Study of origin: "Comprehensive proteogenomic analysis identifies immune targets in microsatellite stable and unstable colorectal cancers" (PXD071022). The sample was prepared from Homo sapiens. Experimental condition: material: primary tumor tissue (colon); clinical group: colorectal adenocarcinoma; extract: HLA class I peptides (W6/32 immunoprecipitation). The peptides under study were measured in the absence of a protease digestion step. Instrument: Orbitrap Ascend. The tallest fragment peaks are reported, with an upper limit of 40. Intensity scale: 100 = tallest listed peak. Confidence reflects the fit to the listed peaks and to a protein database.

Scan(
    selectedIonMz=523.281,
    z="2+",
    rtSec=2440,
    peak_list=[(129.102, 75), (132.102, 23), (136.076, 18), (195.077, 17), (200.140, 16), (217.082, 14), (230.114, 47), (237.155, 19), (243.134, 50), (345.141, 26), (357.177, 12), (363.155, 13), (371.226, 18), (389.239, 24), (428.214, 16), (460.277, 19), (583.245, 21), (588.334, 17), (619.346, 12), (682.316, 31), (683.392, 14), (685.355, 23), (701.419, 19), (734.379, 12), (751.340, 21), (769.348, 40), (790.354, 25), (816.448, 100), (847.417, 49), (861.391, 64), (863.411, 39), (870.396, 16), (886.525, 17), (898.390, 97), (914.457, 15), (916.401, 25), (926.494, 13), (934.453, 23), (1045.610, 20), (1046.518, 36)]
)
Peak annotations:
132.102: y1
389.239: y3
460.277: y4
588.334: y5
701.419: y6
816.448: y7
230.114: b2
345.141: b3
914.457: b8
243.134: y2-H2O
371.226: y3-H2O
926.494: y8-H2O
357.177: int QDL
428.214: int DLQA
Plausible peptides:
1) TQDLQAKEL | 99%
Mods: none | Elemental formula: C44H76N12O17 | Theoretical neutral mass: 1044.5451 Da | Share of listed intensity explained: 35% | Protein: GPI ethanolamine phosphate transferase 3, catalytic subunit (PIGO, Q8TEQ8) | Organism: Homo sapiens | Precursor neutral mass: 1044.547 Da | Order not fixed by the main ion series: T1-Q2, K7-E8